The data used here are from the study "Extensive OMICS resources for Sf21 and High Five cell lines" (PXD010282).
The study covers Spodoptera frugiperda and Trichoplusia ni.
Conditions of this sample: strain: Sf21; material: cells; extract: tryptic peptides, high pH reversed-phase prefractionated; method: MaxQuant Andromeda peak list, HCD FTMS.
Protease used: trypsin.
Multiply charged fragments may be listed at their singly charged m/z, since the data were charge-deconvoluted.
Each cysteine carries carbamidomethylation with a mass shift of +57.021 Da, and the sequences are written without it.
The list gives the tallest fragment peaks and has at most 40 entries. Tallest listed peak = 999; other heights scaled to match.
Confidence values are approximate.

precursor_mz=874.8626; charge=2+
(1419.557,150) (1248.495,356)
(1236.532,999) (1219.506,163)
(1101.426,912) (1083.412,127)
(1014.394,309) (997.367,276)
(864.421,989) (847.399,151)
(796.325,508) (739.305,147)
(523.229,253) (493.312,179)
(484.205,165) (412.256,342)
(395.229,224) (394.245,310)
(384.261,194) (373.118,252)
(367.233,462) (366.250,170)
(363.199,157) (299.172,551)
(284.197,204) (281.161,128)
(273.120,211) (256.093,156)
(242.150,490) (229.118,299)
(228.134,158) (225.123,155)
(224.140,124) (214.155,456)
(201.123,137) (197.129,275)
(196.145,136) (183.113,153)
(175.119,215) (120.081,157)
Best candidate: LDTGNFSW(diox)GSECSTR
Chance of being right: 0.90
Not ruled out: none
PTMs: dioxidation on W8
Formula: C71H105N21O29S
Theoretical neutral mass: 1747.7108 Da
Share of listed intensity explained: 37%
Backbone bonds with an ion: 10 of 14
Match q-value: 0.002
Residues the ladder does not order: L1-D2, G4-N5, S10-E11, S13-T14
Matched peaks:
1101.426: y9
796.325: y7
1248.495: y10
1014.394: y8
229.118: b2
997.367: y8-17
523.229: y4
175.119: y1
273.120: int(TGN)
484.205: b5-17
120.081: immonium F
363.199: y3
1419.557: y12
739.305: y6
201.123: a2
1083.412: y9-18